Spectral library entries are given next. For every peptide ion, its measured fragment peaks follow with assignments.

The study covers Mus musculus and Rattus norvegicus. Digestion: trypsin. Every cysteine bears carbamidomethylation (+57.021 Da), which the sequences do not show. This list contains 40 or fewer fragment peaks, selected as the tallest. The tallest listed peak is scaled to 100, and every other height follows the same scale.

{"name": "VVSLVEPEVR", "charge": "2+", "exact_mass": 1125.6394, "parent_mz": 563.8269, "mz_values": [101.072, 110.072, 120.081, 129.102, 130.087, 136.075, 147.112, 157.133, 171.149, 173.128, 175.119, 185.127, 197.129, 199.144, 201.123, 233.059, 233.165, 261.156, 268.165, 274.187, 282.180, 286.176, 300.191, 355.195, 381.250, 399.261, 483.258, 500.281, 516.287, 624.304, 629.320, 728.392, 799.427, 800.426, 814.452, 841.482, 857.402, 928.508, 928.715, 943.509], "intensity_values": [4, 6, 33, 9, 5, 5, 5, 12, 73, 15, 19, 8, 4, 31, 14, 4, 31, 37, 15, 18, 5, 9, 8, 5, 6, 4, 7, 48, 7, 7, 24, 39, 4, 5, 8, 11, 5, 100, 5, 6], "ion": ["", "", "", "", "", "", "", "", "a2", "internal SL-CO", "y1", "", "", "b2", "internal SL", "", "", "", "b3-H2O", "y2", "internal VSL-H2O", "b3", "internal VSL", "", "b4-H2O", "b4", "y4-NH3", "y4", "", "", "y5", "y6", "", "", "", "y7", "", "y8", "", ""]}
Certainty: very strong

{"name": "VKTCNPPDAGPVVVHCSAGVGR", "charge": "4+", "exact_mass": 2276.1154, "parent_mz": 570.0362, "mz_values": [110.072, 127.087, 129.102, 169.133, 175.119, 197.129, 210.025, 213.087, 234.144, 254.149, 262.086, 296.197, 297.193, 310.138, 376.128, 388.233, 413.219, 422.196, 459.271, 471.730, 521.266, 526.604, 546.303, 558.952, 559.282, 586.268, 603.294, 619.326, 647.834, 683.352, 700.344, 706.329, 740.874, 789.397, 790.385, 838.429, 843.387, 912.431, 942.458, 1041.526], "intensity_values": [35, 14, 54, 29, 12, 26, 12, 16, 12, 13, 16, 25, 14, 32, 13, 18, 22, 54, 20, 16, 35, 16, 38, 21, 42, 27, 45, 45, 32, 38, 16, 75, 27, 35, 15, 14, 100, 18, 59, 36], "ion": ["Imm-H", "", "", "internal PV-CO", "y1", "internal PV", "", "internal PD", "", "internal GPV", "internal TC", "internal PVV", "", "internal PPD", "internal TCN", "y4", "y12+++", "y8++", "y5", "y9++", "y10++", "y16+++", "y6", "y17+++", "", "b5-NH3", "b5", "y12++", "y13++", "y14++", "b6", "y7", "y15++", "y16++", "", "", "y8", "b8", "y9", "y10"]}
Certainty: very strong